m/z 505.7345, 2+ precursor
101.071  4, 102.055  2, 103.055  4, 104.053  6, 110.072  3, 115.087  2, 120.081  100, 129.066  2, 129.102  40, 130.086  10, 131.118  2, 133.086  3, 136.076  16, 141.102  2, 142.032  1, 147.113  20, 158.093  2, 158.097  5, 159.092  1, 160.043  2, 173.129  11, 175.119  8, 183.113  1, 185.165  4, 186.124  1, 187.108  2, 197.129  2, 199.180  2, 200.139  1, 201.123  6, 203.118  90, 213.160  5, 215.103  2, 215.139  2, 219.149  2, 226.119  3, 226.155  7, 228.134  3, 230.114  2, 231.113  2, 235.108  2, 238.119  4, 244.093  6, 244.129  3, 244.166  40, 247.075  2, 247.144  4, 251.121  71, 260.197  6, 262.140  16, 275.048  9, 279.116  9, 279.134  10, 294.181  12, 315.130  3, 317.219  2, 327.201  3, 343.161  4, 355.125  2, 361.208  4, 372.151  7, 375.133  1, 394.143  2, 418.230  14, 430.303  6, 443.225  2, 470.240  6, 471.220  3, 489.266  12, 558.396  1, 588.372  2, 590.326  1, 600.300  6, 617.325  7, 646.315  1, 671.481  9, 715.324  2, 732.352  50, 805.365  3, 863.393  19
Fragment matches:
  147.113 y1 +K
  262.140 y2 +D
  361.208 y3 +V
  418.230 y4 +G
  489.266 y5 +A
  617.325 y6 +Q
  732.352 y7 +D
  863.393 y8 +M
  279.116 b2 +FM
  394.143 b3 +D
  129.102 y1-H2O
  130.086 y1-NH3
  244.129 y2-H2O
  600.300 y6-NH3
  715.324 y7-NH3
  251.121 a2
  129.066 int. AG
  187.108 int. VD-CO
  215.103 int. VD
  228.134 int. AGV
  244.093 int. DQ
  247.075 int. MD
  315.130 int. DQA
  343.161 int. AGVD
  372.151 int. DQAG
  375.133 int. MDQ
  101.071 imm Q
  104.053 imm M
  120.081 imm F
Top hit: FMDQAGVDK
Est. probability: 0.99
Mods: none
Precursor error: +0.6 ppm
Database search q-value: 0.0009
Order not shown by the fragments: none

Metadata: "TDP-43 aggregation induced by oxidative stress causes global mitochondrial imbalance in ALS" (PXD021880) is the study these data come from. The specimen is from Mus musculus. Digestion protease: trypsin. Instrument used: Q Exactive HF. Note that fragments of known charge are reported as if singly charged.